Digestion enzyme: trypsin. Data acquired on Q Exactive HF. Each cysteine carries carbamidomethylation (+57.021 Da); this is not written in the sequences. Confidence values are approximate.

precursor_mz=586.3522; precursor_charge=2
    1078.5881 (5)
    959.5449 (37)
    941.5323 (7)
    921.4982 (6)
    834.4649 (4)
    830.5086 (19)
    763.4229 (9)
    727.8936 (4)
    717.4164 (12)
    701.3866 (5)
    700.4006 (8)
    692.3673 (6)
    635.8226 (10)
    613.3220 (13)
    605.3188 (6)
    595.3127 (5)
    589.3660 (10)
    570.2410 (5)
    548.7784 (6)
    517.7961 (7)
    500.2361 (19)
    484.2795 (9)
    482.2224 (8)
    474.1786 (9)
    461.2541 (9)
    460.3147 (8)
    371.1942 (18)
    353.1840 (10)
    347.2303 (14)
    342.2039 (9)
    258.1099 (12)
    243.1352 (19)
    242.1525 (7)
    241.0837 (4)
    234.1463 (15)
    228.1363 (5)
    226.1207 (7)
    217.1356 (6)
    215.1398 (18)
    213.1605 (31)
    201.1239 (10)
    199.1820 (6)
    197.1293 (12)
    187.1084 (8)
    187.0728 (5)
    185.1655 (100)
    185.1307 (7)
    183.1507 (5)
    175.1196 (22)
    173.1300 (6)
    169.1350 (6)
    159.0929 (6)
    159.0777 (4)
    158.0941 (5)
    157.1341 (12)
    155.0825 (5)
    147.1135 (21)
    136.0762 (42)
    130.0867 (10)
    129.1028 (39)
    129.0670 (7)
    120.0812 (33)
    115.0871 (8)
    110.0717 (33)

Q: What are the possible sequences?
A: {"VIELQEIISK": "99%"}

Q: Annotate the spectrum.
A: 129.1028 y1-H2O+; 130.0867 y1-NH3+; 147.1135 y1+; 185.1655 a2+; 213.1605 b2+; 234.1463 y2+; 342.2039 b3+; 347.2303 y3+; 353.1840 int ELQ-H2O; 371.1942 int ELQ; 460.3147 y4+; 484.2795 int IELQ; 500.2361 int ELQE; 717.4164 y6+; 830.5086 y7+; 941.5323 y8-H2O+; 959.5449 y8+

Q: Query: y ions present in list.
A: y1, y2, y3, y4, y6, y7 and y8.

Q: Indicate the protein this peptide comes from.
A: Liprin-alpha-1 (PPFIA1, Q13136), residues 252 to 261.